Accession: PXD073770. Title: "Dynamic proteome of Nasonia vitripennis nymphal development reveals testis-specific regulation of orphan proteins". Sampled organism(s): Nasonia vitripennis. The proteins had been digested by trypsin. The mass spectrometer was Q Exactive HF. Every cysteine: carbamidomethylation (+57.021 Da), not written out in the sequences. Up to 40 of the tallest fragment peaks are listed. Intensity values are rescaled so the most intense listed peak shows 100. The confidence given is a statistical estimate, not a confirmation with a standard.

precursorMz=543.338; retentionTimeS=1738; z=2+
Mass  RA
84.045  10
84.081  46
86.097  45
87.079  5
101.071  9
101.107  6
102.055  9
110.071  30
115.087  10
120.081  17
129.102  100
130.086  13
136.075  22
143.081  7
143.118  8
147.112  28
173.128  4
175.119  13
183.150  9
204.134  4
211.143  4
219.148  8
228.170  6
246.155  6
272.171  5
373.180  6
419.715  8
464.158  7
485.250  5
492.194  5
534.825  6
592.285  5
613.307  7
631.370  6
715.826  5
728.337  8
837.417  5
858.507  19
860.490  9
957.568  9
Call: KVNLLANSVK
Est. probability: 0.90
Next best: n/a
Theoretical neutral mass: 1084.6604 Da | Bond coverage: 4 of 9 | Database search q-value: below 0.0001 | Observed mass: 1084.661 Da | Residues whose order the peaks leave open: N3-L4, L5-V9
Assignments:
ion	m/z
y1+	147.11
y6+	631.37
y8+	858.51
y9+	957.57
b2+	228.17
y1-H2O+	129.10
y1-NH3+	130.09
b2-NH3+	211.14
a1+	101.11
p-NH3++	534.83
imm K-NH3	84.08
imm L/I	86.10